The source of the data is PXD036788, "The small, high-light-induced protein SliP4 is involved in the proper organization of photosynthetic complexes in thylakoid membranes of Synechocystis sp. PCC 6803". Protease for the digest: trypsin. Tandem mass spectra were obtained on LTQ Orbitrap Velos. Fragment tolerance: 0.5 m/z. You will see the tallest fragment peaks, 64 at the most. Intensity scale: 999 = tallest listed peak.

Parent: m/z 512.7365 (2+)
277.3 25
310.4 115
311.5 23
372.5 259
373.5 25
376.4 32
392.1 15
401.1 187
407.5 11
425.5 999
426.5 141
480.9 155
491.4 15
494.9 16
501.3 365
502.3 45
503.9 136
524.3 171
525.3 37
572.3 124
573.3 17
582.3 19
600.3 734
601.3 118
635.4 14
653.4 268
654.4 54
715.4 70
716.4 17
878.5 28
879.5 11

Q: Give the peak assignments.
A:
310.4,y2 +YK
425.5,y3 +D
524.3,y4 +V
653.4,y5 +E
401.1,y6^2 +M[Oxidation]
501.3,b4
600.3,b5 +V
715.4,b6 +D
878.5,b7 +Y
635.4,y5-H2O
582.3,b5-H2O
572.3,a5
503.9,precursor-H2O^2
426.5,y3 13C
502.3,b4 13C
525.3,y4 13C
601.3,b5 13C
654.4,y5 13C
716.4,b6 13C
879.5,b7 13C

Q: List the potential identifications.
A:
  [Gln->pyro-Glu]-QIM[Oxidation]EVDYK (prob. 99%)

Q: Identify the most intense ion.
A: You are looking at y3 at m/z 425.5, which corresponds to the last 3 residues (DYK), charge 1+.

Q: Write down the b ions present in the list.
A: b4, b5, b6 and b7.